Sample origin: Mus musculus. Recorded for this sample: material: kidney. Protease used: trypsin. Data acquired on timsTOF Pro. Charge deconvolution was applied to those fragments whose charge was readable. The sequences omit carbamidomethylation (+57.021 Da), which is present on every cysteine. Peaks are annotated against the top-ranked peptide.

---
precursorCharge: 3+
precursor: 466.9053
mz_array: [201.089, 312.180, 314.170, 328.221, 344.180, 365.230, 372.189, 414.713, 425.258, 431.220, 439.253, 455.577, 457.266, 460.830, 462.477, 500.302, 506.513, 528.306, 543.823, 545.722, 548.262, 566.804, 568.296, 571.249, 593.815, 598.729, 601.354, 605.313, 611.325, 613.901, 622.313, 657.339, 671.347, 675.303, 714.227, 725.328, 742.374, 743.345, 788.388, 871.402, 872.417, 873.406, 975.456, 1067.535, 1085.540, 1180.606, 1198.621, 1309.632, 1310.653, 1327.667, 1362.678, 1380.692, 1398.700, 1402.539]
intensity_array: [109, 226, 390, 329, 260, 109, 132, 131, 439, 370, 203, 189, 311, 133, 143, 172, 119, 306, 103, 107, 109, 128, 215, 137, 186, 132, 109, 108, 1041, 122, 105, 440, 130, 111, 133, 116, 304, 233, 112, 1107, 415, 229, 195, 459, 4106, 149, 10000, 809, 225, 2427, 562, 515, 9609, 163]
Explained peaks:
312.180: y2
425.258: y3
611.325: y5
742.374: y6
871.402: y7
1085.540: y8
1198.621: y9
1327.667: y10
201.089: b2
314.170: b3
528.306: b4
657.339: b5
788.388: b6
725.328: y6-17
1067.535: y8-18
1180.606: y9-18
1309.632: y10-18
1310.653: y10-17
1398.700: p
328.221: internal IK(hib)
344.180: internal K(hib)E
439.253: internal EIK(hib)-18
457.266: internal EIK(hib)
Top candidate: AEIK(hib)EMGEIHR
Certainty: fairly high, 90%
Modifications: hydroxyisobutyrylation on K4 | Error: -2.3 ppm | Neutral mass: 1397.694 Da | Residues the ladder does not order: G7-E8, H10-R11